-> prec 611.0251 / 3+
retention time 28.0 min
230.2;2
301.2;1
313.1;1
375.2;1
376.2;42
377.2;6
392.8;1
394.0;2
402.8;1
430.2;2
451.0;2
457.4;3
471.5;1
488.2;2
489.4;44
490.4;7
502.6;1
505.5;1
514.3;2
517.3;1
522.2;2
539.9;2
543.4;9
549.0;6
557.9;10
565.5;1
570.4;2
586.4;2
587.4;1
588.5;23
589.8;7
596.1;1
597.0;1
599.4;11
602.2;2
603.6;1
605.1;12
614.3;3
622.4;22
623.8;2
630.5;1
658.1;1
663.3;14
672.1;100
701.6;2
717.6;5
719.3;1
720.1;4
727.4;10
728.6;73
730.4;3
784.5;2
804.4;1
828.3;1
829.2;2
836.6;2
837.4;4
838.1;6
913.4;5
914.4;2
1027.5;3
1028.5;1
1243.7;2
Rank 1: (tmt)-AELALGENSEVLK(tmt)
Match confidence: 0.99
Modifications: a TMT 6/10/11-plex tag on the N-terminus and a TMT 6/10/11-plex tag on K13
Molecular formula: C75[13C]8H141N17[15N]2O26
Calculated mass: 1830.0504 Da
Precursor mass error: +1.7 ppm
Intensity explained: 83%
Backbone bonds with an ion: 10 of 12
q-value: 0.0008
Taxon: Homo sapiens
Neutral mass: 1830.053 Da
Termini: one end was not made by the enzyme
Residues the ladder does not order: A1-L3
Explained peaks:
- b11 2+, 672.1
- b12 2+, 728.6
- y2, 489.4
- y1, 376.2
- y3, 588.5
- b10 2+, 622.4
- b11-H2O 2+ or b11-NH3 2+, 663.3
- p-H2O 3+, 605.1
- b9 2+, 557.9
- b5, 727.4
- b3, 543.4
- y2 isotope, 490.4
- b9-H2O 2+, 549.0
- y1 isotope, 377.2
- b7, 913.4
- y4, 717.6
- b4, 614.3
- b8, 1027.5
- b7 2+, 457.4
- b6, 784.5
- a4, 586.4
- b7 isotope, 914.4
- b10, 1243.7
- b8 isotope, 1028.5

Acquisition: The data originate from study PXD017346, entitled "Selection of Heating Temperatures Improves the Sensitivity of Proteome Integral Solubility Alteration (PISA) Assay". Organism of origin: Homo sapiens. enzyme=trypsin. Instrument: Orbitrap Fusion, CID. Fragment tolerance: 0.5 m/z.